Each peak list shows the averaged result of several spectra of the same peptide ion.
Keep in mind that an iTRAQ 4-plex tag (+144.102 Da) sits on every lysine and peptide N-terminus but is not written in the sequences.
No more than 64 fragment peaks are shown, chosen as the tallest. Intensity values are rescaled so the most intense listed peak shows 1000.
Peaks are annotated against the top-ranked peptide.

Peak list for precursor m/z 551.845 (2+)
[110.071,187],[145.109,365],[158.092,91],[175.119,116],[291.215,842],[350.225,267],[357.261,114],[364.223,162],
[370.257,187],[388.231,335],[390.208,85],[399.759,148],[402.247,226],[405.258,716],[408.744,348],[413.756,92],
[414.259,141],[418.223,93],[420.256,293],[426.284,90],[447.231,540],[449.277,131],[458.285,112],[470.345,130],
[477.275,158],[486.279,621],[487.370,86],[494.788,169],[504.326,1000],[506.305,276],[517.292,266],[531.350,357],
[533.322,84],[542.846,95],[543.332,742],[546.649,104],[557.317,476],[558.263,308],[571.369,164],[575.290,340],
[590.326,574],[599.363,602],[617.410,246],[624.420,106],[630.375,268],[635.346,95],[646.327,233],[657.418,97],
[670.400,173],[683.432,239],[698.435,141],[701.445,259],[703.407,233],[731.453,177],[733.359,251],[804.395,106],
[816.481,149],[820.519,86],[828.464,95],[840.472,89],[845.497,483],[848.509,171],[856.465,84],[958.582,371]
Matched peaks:
- 291.215: y1+ +K
- 405.258: y2+ +N
- 504.326: y3+ +V
- 617.410: y4+ +L
- 731.453: y5+ +N
- 845.497: y6+ +N
- 486.279: b3+ +LNN
- 599.363: b4+ +L
- 698.435: b5+ +V
- 388.231: y2-NH3+
- 828.464: y6-NH3+
- 458.285: a3+
- 571.369: a4+
- 543.332: parent-NH3++
- 145.109: whole tag
Candidate: LNNLVNK
ID confidence: 99%
Alternative assignments: none
Theoretical neutral mass: 1101.6750 Da
Explained intensity: 41%
Stretches of unproven order: none

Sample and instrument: Derived from Plasmodium falciparum. Fragmentation: HCD.